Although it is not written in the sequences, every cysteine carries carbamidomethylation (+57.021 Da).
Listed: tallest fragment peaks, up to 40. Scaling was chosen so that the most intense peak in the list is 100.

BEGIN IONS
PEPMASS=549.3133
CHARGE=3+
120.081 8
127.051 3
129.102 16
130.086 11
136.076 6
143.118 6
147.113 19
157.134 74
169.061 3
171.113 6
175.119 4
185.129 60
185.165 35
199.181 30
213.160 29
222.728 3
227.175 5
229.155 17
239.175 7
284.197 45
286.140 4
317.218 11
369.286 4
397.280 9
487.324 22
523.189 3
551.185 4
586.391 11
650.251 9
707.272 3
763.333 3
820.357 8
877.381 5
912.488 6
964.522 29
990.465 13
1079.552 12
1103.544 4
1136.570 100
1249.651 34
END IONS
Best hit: AIVLIGDSN[Ammonia-loss]GHVGLGIK, medium, 70%
Measured neutral mass: 1644.918 Da
Fragment annotation:
  129.102 y1-H2O
  130.086 y1-NH3
  143.118 internal IG-CO
  147.113 y1
  157.134 a2
  171.113 internal IG
  185.129 b2
  185.165 internal IV-CO
  199.181 internal LI-CO
  213.160 internal IV
  227.175 internal LI
  284.197 b3
  286.140 internal IGD
  317.218 y3
  369.286 a4
  397.280 b4
  487.324 y5
  586.391 y6
  964.522 y10
  1079.552 y11
  1136.570 y12
  1249.651 y13

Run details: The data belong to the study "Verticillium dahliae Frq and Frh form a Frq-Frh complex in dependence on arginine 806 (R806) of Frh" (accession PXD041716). Taxonomy: Verticillium dahliae JR2. The sample: strain: JR2; material: mycelium; medium: simulated xylem medium; time: 2 days; extract: GFP pull-down eluate. enzyme=trypsin. Instrument used: Q Exactive HF. Fragment peaks have been charge-reduced to 1+ wherever their charge could be determined.